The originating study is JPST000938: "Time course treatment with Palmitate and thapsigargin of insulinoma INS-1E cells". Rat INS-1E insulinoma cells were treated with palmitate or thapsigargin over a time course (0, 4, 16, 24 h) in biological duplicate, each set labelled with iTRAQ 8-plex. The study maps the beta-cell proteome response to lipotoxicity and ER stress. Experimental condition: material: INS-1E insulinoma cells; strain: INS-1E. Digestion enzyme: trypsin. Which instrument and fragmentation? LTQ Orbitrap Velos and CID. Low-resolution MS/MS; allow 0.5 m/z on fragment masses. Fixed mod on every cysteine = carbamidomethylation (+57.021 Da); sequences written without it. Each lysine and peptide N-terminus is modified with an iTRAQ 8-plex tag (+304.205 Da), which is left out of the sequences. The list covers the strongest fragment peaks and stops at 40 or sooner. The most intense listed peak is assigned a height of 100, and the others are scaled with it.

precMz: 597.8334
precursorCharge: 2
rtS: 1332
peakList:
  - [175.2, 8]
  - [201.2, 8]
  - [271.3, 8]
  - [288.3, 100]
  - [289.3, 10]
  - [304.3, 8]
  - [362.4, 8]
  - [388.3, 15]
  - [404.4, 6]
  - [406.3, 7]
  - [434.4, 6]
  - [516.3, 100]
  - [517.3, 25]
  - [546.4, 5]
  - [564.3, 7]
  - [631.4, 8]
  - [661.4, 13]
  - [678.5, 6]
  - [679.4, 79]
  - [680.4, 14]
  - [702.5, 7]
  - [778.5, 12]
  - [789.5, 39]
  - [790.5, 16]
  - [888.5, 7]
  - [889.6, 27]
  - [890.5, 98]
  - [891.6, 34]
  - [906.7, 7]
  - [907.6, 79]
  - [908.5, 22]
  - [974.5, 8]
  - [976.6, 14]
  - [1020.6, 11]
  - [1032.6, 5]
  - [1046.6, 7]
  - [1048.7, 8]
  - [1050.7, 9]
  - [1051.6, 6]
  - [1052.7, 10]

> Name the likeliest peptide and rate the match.
1) TSADVEIR [very high]

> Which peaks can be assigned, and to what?
y1+ (175.2); y2-NH3+ (271.3); y2+ (288.3); b1+ (406.3); y4+ (516.3); y4+ isotope (517.3); b3-H2O+ (546.4); b3+ (564.3); y5+ (631.4); b4-H2O+ (661.4); b4+ (679.4); b4+ isotope (680.4); y6+ (702.5); b5+ (778.5); y7+ (789.5); y7+ isotope (790.5); b6-H2O+ (889.6); b6+ (907.6); b6+ isotope (908.5); b7+ (1020.6)

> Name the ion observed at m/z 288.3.
The peak at m/z 288.3 belongs to y2+, i.e. the last 2 residues (IR), charge 1+.